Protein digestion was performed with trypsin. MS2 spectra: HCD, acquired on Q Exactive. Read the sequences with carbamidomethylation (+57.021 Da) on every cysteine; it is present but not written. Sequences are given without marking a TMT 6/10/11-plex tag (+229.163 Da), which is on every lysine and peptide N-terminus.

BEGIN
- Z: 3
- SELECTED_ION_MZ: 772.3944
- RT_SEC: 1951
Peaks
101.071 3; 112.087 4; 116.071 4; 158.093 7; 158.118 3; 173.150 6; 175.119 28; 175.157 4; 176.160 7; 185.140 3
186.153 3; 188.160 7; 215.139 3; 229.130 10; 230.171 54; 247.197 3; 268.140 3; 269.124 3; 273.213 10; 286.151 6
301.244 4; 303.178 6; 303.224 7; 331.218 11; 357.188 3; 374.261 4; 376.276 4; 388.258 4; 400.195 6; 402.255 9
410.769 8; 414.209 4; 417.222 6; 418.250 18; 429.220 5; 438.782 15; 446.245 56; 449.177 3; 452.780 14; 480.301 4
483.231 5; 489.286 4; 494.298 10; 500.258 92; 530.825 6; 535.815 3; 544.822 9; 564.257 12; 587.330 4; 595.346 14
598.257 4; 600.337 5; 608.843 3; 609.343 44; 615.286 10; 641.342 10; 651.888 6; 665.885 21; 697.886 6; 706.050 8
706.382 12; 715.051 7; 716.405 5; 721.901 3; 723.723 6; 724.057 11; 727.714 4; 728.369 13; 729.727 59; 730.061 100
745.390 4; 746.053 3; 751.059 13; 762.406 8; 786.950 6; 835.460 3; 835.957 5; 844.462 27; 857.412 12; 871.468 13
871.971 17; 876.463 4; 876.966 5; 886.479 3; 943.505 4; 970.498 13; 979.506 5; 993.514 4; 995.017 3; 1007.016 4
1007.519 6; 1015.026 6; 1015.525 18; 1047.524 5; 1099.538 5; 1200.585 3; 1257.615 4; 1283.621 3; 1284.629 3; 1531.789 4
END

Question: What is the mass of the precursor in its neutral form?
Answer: 2314.161 Da, from (m/z − 1.00728) × 3.

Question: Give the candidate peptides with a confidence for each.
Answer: TDKTM(ox)TELEIDM(ox)NQR (firm)

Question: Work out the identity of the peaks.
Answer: y4-CH4SO 500.258; b2 446.245; intact tag 230.171; y1 175.119; a2 418.250; b4 2+ 452.780; y6-CH4SO 728.369; y8-CH4SO 970.498; parent-CH4SO 3+ 751.059; y7-CH4SO 857.412; y4 564.257; b1 331.218; y5-CH4SO 615.286; b7 2+ 641.342; b3 2+ 402.255; b9 2+ 762.406; y1-NH3 158.093; a1 303.224; y3-NH3 400.195; y3 417.222; y2-NH3 286.151; y2 303.178; b8 2+ 697.886; b11 2+ M+1 876.966; y9-CH4SO 1099.538; immonium R-NH3 112.087; b11 2+ 876.463; y10-CH4SO 1200.585; immonium Q 101.071